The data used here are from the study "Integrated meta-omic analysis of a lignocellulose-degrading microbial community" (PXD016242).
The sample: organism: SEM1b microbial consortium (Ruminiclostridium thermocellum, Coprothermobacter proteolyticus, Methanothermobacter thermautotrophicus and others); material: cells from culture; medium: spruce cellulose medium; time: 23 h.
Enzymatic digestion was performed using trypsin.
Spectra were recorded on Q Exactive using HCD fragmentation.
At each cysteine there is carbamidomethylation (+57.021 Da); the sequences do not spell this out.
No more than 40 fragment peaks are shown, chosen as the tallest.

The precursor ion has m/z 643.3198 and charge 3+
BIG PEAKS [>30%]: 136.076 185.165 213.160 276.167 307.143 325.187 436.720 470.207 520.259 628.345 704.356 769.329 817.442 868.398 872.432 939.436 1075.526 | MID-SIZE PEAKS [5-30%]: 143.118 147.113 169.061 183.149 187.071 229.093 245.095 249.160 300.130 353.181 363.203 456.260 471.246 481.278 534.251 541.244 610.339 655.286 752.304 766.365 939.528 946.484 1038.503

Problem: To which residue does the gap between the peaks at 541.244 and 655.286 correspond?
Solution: The interval measures 114.042 and matches asparagine (N), residue mass 114.043.

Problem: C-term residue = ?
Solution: K (lysine).

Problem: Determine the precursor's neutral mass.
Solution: 1926.938 Da, i.e. (m/z − 1.00728) × 3.

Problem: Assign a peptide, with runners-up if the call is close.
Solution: EGALKFPM[Oxidation]VAVNNAYCK
Est. probability: 99%

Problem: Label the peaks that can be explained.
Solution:
136.08 imm Y
147.11 y1
169.06 b2-H2O
187.07 b2
229.09 internal NN
245.10 internal PM[Oxidation]
300.13 internal NNA
307.14 y2
353.18 b4-H2O
363.20 b7-H2O^2
436.72 b8-H2O^2
470.21 y3
481.28 b5-H2O
520.26 internal KFPM[Oxidation]
541.24 y4
628.35 b6-H2O
655.29 y5
752.30 y6-NH3
769.33 y6
868.40 y7
872.43 b8-H2O
939.44 y8
1038.50 y9

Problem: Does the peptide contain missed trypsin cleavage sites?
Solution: 1 skipped, after K5.

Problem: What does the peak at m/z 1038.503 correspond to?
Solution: Ion: y9. m/z: 1038.503. Corresponds to the last 9 residues (VAVNNAYCK), charge 1+.